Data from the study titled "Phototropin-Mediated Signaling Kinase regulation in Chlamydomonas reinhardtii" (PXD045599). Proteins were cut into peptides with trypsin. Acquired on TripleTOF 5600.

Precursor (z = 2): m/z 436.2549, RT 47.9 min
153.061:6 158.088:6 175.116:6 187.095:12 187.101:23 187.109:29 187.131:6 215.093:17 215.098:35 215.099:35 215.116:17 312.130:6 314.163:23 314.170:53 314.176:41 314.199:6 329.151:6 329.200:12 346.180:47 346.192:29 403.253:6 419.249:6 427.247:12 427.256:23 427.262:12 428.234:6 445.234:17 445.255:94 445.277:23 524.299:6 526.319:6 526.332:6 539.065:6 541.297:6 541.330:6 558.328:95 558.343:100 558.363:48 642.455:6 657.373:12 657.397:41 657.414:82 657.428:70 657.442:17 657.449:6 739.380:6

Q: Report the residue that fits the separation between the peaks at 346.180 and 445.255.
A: Gap of 99.075 observed, consistent with residue mass 99.068 for valine (V).

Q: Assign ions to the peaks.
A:
- 175.12: y1
- 346.18: y3
- 445.26: y4
- 558.34: y5
- 657.40: y6
- 329.20: y6++
- 215.10: b2
- 314.17: b3
- 427.26: b4
- 526.32: b5
- 158.09: y1-NH3
- 329.15: y3-NH3
- 541.30: y5-NH3
- 187.11: a2
- 427.25: precursor-H2O++

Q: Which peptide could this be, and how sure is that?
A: DVVIVGNR
Probability: 99%
Other possibilities: n/a

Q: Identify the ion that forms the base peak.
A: Peak at m/z 558.343, assigned y5: the last 5 residues (IVGNR), charge 1+.

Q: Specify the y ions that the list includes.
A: y1, y3, y4, y5 and y6.

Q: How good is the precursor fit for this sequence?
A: The calculated m/z equals 436.2534; accordingly, the error equals +3.4 ppm.